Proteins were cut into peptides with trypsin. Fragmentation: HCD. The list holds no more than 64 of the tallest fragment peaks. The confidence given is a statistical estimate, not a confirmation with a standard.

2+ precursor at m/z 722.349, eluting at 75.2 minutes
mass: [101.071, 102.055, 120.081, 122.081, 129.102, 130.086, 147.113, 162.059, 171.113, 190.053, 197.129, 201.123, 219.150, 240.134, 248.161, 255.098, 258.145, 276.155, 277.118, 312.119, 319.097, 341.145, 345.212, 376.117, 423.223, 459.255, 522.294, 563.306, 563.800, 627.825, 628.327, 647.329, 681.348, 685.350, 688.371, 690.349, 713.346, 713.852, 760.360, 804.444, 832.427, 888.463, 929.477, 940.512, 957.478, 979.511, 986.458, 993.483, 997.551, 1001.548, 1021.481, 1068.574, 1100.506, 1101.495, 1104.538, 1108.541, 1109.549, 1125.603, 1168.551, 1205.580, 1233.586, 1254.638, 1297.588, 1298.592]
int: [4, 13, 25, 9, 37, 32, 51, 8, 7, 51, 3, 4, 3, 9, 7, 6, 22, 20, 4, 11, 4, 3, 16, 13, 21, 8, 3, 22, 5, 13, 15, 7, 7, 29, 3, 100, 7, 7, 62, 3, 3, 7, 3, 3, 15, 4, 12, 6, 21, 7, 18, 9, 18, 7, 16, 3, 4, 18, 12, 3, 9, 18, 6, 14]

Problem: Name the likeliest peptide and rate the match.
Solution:
1) [Acetyl]-M[Oxidation]EGAGYRVVFEK [99%]

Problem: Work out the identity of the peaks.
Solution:
* 102.055 = immonium E
* 120.081 = immonium F
* 129.102 = y1-H2O
* 130.086 = y1-NH3
* 147.113 = y1
* 162.059 = a1
* 190.053 = b1
* 255.098 = b2-CH4SO
* 258.145 = y2-H2O
* 276.155 = y2
* 277.118 = internal-FE
* 312.119 = b3-CH4SO
* 319.097 = b2
* 376.117 = b3
* 423.223 = y3
* 522.294 = y4
* 563.306 = y10^2+
* 627.825 = y11^2+
* 628.327 = y11^2+ isotope
* 690.349 = parent-CH4SO^2+
* 713.346 = parent-H2O^2+
* 713.852 = parent-H2O^2+ isotope
* 940.512 = y7
* 957.478 = b9-CH4SO
* 993.483 = a9
* 997.551 = y8
* 1021.481 = b9
* 1068.574 = y9
* 1125.603 = y10
* 1168.551 = b10
* 1233.586 = b11-CH4SO
* 1254.638 = y11
* 1297.588 = b11

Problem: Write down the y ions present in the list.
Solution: y1, y2, y3, y4, y7, y8, y9, y10 and y11.

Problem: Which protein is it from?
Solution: TBC1 domain family member 17 (TBC1D17, Q9HA65), residues 1 to 12.